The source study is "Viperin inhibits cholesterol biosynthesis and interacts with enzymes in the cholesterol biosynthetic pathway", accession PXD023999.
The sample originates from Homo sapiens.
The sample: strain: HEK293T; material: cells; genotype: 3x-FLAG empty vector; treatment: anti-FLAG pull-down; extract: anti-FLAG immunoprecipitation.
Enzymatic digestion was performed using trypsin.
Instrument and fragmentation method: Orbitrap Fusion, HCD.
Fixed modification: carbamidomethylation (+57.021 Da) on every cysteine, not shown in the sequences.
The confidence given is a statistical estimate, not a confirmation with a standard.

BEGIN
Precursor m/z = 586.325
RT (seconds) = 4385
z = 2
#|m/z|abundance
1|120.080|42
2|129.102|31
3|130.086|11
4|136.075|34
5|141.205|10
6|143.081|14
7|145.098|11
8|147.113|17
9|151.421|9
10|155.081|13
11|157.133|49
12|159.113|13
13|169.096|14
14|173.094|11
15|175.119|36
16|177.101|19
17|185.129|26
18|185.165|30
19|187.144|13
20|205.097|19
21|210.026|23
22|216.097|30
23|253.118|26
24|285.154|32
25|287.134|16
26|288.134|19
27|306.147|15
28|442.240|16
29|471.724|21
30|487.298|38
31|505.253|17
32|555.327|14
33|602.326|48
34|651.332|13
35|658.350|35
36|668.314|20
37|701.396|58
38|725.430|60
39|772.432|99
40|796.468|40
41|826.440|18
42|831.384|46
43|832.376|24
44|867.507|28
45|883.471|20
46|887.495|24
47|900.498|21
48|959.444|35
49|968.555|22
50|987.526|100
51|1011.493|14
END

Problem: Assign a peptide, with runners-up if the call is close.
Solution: AISQAVDQALR 0.99

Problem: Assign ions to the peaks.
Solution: 175.119 y1, 487.298 y4, 602.326 y5, 701.396 y6, 772.432 y7, 900.498 y8, 987.526 y9, 185.129 b2, 883.471 y8-NH3, 442.240 y8-NH3^2, 157.133 a2, 287.134 internal SQA
Apparently also in the isolation window: GFTAAGILSAHK, charge 2, m/z 586.83; its peaks: 147.113 y1, 205.097 b2, 306.147 b3, 555.327 y5, 725.430 y7, 796.468 y8, 867.507 y9, 968.555 y10